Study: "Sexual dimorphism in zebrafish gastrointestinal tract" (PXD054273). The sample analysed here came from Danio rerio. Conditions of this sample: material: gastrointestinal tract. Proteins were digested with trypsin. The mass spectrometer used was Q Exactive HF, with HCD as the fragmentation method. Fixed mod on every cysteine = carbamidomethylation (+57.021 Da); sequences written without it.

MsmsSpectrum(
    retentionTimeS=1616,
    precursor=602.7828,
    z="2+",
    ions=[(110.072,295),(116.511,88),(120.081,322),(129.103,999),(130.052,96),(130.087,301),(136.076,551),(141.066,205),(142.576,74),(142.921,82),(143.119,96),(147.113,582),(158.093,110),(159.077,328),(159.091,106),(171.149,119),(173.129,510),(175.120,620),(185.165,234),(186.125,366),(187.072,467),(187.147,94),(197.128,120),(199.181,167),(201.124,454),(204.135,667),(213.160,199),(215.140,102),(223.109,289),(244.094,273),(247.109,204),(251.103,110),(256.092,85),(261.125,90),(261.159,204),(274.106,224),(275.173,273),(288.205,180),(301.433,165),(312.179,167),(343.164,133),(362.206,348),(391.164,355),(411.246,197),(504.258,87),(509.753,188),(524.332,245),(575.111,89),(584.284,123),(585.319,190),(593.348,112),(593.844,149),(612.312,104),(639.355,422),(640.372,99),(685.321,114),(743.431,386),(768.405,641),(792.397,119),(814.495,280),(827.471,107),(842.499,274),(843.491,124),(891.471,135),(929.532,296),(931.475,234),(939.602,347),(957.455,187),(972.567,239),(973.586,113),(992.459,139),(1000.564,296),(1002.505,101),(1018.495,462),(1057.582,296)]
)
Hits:
- GESYEDLVHR, probability 0.99
Molecular formula: C51H77N15O19; Calculated mass: 1203.5520 Da; Precursor mass error: -0.8 ppm; Explained intensity: 29%; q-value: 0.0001; Neutral mass: 1203.551 Da; Residues whose order the peaks leave open: G1-E2
Assignments: 110.072 [imm(H)] | 136.076 [imm(Y)] | 158.093 [y(1)-NH3] | 159.077 [a(2)] | 175.120 [y(1)] | 187.072 [b(2)] | 256.092 [b(3)-H2O] | 274.106 [b(3)] | 312.179 [y(2)] | 411.246 [y(3)] | 509.753 [y(8)^2] | 524.332 [y(4)] | 639.355 [y(5)] | 768.405 [y(6)] | 931.475 [y(7)] | 1018.495 [y(8)]